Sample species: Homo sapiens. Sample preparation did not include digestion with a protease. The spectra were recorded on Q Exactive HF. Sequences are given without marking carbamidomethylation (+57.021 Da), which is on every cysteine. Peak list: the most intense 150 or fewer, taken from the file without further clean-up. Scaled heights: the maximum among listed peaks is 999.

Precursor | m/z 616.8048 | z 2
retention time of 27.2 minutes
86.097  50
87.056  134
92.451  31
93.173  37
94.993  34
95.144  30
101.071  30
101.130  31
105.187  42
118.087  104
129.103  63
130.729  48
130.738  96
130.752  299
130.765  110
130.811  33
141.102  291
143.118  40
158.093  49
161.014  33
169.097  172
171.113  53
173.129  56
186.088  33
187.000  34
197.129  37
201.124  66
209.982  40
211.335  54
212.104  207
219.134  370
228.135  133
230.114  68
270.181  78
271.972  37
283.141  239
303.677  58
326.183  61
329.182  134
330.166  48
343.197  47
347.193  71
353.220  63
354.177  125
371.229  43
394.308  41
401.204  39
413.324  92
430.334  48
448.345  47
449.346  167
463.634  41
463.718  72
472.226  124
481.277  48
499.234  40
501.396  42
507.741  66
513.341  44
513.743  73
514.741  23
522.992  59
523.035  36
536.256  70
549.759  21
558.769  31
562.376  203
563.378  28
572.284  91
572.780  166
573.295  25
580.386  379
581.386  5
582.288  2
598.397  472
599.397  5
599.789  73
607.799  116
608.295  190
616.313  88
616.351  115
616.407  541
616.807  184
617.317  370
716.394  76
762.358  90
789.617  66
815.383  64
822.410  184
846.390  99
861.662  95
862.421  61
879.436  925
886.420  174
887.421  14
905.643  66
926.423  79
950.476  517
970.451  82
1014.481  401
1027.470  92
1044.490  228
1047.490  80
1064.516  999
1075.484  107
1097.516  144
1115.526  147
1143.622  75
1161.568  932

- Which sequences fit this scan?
  APNAGSRMTQTV (confidence 0.99)

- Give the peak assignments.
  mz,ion
87.056,imm. N
101.071,imm. Q
118.087,y1
141.102,a2
158.093,internal NA-28
169.097,b2
186.088,internal NA
201.124,y2-18
212.104,internal PN
219.134,y2
230.114,internal TQ
283.141,b3
326.183,a4
329.182,y3-18
330.166,y3-17
347.193,y3
354.177,b4
499.234,b10-17^2+
507.741,b10^2+
549.759,b11-17^2+
572.284,y11-18^2+
572.780,y11-17^2+
607.799,precursor-18^2+
608.295,precursor-17^2+
616.807,precursor^2+
822.410,y7
879.436,y8
886.420,b9
887.421,b9 M+1
950.476,y9
1014.481,b10
1047.490,y10-17
1064.516,y10
1097.516,b11-18
1115.526,b11
1161.568,y11

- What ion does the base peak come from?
  Identity of m/z 1064.516: y10 - the last 10 residues (NAGSRMTQTV), charge 1+.

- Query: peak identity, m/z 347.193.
  Identity of m/z 347.193: y3 - the last 3 residues (QTV), charge 1+.